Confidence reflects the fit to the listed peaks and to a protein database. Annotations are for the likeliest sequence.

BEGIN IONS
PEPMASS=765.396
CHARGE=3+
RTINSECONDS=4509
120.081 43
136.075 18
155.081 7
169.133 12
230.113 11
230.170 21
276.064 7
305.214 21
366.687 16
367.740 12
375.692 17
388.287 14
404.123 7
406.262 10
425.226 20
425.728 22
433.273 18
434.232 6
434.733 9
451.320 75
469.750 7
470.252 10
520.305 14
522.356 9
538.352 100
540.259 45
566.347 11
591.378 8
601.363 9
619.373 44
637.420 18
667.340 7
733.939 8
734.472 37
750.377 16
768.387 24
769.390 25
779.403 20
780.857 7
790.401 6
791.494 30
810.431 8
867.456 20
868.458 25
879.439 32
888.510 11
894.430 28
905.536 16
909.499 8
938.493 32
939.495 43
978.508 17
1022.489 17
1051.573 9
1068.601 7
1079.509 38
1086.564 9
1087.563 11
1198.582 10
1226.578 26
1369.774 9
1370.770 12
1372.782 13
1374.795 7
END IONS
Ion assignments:
451.320,y1
538.352,y2
637.420,y3
734.472,y4
367.740,y4++
791.494,y5
905.536,y6
1068.601,y7
433.273,b1
520.305,b2
619.373,b3
779.403,b4
894.430,b5
1022.489,b6
1079.509,b7
1226.578,b8
888.510,y6-NH3
1051.573,y7-NH3
601.363,b3-H2O
591.378,a3
1198.582,a8
155.081,internal-GP
276.064,internal-C(cam)D
404.123,internal-C(cam)DQ
120.081,immonium F
136.075,immonium Y
305.214,cleaved tag
Sequences that fit:
1. (tmtpro)-QSVC(cam)DQGFYNGPVSK(tmtpro): firm
PTMs: a TMTpro tag on the N-terminus, carbamidomethylation on C4 and a TMTpro tag on K15 | Elemental formula: C88[13C]14H158N22[15N]4O31S | Calculated mass: 2293.1658 Da | Matched intensity: 53% | Bonds covered: 14 of 14 | Organism: Homo sapiens

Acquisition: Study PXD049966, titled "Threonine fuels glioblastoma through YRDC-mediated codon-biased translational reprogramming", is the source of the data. Taxonomy: Homo sapiens. The study asks how threonine and the tRNA t6A-modifying enzyme YRDC support elevated translation in glioblastoma stem cells. Proteomes of patient-derived glioblastoma stem cells grown in control or threonine-altered medium were compared using multiplexed TMTpro labelling. Experimental condition: strain: GSC456; material: glioblastoma stem cells; health: glioblastoma; fraction: 04. The enzyme used for digestion was trypsin. Instrument used: Orbitrap Fusion Lumos. Fragmentation used: HCD.